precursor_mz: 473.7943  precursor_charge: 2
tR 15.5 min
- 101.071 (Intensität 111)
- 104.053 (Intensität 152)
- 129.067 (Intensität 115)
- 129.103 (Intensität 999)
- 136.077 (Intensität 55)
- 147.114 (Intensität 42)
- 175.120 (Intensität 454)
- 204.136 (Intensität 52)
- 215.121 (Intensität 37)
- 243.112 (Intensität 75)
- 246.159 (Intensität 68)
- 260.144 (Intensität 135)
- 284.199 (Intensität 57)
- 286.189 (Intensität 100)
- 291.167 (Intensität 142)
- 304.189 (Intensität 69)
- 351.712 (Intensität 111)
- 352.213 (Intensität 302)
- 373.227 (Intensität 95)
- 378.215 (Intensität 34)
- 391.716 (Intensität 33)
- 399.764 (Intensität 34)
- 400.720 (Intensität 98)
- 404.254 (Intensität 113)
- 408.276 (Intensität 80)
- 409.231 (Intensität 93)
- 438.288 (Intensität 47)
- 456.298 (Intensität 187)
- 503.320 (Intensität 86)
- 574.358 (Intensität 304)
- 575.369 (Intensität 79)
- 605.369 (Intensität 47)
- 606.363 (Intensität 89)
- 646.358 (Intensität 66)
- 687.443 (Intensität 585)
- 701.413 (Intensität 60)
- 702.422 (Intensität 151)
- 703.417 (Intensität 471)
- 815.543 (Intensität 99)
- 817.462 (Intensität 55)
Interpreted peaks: y1-H2O at 129.103, y7 at 687.443, y6 at 574.358, Imm-M at 104.053, y3 at 291.167, b2 at 260.144, y4 at 404.254, y8 at 815.543, b3 at 373.227, y5 at 503.320, y8++ at 408.276, b2-NH3 at 243.112, int IAV at 284.199, y2 at 204.136, y1 at 147.114, y8-NH3++ at 399.764
Top candidate: MKIAVLSGK
Confidence: very strong
Could also be: -
Molecular formula: C42H79N11O11S; Theoretical neutral mass: 945.5681 Da; Precursor mass error: +6.3 ppm; Intensity explained: 51%; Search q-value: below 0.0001; Protein match: CobQ/CobB/MinD/ParA nucleotide binding domain protein (DEACI_4121, A0A8S0W5M2); Position in protein: 1-9; Taxon: Acididesulfobacillus acetoxydans

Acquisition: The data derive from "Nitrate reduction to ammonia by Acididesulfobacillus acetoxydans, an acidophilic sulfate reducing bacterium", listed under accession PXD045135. Derived from Acididesulfobacillus acetoxydans. Sample conditions: strain: DSM 29876; material: cells; medium: anoxic basal medium with glycerol and yeast extract; time: mid-exponential phase; treatment: sulfate as electron acceptor (20 mM sulfate). The protease here was trypsin. Note that the data were acquired on Orbitrap Exploris 480 with HCD fragmentation.